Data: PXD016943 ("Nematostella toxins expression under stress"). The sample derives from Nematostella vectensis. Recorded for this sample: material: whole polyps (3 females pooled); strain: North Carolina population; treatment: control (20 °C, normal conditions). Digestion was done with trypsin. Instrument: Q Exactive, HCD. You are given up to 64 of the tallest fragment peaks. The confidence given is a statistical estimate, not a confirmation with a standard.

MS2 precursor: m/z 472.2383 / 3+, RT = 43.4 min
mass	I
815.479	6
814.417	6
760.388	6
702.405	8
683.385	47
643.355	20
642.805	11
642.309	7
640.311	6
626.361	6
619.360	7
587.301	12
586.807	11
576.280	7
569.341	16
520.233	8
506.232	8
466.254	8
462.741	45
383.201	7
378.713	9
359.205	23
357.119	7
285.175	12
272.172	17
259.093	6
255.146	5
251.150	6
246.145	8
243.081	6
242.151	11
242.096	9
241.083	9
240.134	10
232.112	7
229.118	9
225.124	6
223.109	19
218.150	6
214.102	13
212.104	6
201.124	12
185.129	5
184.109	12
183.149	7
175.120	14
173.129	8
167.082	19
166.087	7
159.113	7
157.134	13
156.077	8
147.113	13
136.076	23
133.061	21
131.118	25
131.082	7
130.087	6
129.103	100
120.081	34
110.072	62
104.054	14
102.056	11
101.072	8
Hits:
1. LQEEFKEQHLN (60%)
Precursor neutral mass: 1413.693 Da
Matched peaks:
101.072 → imm(Q)
102.056 → imm(E)
110.072 → imm(H)
120.081 → imm(F)
133.061 → y1
225.124 → b2-NH3
229.118 → y2-NH3
242.151 → b2
246.145 → y2
383.201 → y3
576.280 → b9-H2O^2
640.311 → y5
642.309 → y10-H2O^2
642.805 → y10-H2O^2+i